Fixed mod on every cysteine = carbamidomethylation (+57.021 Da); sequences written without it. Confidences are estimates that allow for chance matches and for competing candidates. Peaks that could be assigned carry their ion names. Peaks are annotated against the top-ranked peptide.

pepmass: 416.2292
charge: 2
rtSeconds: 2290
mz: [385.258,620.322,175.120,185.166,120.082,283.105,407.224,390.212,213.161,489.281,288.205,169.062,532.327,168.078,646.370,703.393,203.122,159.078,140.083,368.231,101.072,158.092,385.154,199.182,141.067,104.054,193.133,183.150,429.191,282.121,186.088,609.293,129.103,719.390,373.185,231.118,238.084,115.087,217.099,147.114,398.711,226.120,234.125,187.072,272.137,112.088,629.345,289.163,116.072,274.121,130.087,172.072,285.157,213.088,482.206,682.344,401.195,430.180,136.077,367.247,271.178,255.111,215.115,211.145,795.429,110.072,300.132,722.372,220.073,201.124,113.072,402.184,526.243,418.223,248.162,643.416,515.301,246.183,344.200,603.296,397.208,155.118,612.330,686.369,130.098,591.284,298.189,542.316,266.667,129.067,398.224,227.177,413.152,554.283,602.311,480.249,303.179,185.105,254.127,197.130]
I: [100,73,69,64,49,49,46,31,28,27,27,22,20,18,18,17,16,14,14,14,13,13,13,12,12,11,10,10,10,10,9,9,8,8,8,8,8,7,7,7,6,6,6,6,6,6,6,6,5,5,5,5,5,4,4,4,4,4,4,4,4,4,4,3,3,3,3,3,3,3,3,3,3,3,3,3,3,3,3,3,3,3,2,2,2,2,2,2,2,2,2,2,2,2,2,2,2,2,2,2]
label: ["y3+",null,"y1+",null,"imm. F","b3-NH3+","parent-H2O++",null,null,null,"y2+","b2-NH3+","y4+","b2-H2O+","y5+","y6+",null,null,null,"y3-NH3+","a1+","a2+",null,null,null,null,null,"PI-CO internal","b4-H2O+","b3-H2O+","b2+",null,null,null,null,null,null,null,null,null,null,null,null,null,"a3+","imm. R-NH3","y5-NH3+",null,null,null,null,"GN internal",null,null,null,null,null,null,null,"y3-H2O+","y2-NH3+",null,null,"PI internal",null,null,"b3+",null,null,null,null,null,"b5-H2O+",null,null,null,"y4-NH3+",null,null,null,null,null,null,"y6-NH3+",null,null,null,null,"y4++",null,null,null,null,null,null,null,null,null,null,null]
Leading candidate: QGNFPIR
Match probability: 99%
PTMs: none
Monoisotopic mass: 830.4399 Da
Error: +4.8 ppm
Protein: Fumarate reductase (OSM2, Q5AKX2)
Precursor neutral mass: 830.444 Da
Order taken from the database: none

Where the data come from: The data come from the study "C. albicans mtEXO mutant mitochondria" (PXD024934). The sample is from Candida albicans. The peptides come from proteins digested with trypsin. The instrument was LTQ Orbitrap Elite, and the fragmentation method was HCD.